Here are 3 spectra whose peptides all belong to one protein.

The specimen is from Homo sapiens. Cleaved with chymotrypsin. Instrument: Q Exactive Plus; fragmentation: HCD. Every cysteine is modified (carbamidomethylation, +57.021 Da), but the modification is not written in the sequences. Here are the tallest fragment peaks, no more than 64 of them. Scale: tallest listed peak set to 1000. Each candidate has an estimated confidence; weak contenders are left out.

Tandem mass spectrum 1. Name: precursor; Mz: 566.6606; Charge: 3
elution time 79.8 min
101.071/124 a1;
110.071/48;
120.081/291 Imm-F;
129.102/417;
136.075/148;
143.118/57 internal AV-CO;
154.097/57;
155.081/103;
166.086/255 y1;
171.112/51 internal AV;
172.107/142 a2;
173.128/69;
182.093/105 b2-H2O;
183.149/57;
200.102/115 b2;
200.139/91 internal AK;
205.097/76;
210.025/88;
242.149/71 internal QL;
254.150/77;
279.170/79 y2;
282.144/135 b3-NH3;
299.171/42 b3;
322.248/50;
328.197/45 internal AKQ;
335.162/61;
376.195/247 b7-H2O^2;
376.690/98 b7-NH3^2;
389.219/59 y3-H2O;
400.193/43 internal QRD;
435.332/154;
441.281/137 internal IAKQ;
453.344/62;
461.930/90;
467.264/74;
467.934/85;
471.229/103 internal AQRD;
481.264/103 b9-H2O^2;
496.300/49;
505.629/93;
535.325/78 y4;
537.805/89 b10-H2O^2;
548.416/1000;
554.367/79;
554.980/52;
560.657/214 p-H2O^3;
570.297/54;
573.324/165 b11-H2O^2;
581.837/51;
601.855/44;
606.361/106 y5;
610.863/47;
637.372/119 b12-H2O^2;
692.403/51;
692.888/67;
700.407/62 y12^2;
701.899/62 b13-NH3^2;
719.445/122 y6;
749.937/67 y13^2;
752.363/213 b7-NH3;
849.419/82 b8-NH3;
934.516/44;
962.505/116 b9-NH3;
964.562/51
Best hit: QAVAQRDPIIAKQLF [firm]

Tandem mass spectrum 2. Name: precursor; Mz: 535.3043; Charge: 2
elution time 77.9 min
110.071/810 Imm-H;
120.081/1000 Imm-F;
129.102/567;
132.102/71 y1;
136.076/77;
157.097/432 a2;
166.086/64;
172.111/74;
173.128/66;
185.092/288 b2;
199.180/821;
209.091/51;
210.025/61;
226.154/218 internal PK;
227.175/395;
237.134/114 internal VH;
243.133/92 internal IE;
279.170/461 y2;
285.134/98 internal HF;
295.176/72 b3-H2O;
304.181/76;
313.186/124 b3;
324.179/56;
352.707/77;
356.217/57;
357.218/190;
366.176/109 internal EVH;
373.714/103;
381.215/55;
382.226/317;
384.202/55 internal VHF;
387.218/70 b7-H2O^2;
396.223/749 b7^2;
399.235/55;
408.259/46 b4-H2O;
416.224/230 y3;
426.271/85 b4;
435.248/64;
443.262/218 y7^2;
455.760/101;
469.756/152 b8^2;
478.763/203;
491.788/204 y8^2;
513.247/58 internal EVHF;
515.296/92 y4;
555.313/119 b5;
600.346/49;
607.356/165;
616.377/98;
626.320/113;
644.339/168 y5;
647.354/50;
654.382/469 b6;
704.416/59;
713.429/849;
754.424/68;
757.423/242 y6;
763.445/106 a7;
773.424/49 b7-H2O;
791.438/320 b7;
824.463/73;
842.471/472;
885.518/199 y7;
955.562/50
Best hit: SPKIEVHFL [firm]

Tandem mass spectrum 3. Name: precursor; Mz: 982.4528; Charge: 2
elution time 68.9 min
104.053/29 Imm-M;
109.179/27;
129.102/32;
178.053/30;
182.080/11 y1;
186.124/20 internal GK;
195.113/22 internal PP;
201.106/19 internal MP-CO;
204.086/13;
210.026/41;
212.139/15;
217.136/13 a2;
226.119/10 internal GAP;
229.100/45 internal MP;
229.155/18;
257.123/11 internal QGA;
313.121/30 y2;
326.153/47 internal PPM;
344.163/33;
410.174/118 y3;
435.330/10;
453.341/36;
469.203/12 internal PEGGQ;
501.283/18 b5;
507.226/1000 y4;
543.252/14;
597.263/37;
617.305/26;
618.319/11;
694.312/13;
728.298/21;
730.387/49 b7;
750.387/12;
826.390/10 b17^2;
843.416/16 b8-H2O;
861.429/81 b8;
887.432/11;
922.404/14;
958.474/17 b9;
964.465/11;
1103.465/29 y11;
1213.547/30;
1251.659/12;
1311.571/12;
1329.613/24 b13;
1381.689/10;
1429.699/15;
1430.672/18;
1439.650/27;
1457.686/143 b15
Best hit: MLGKATQMPEGGQGAPPMY [firm]

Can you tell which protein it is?
DNA-dependent protein kinase catalytic subunit (PRKDC, P78527).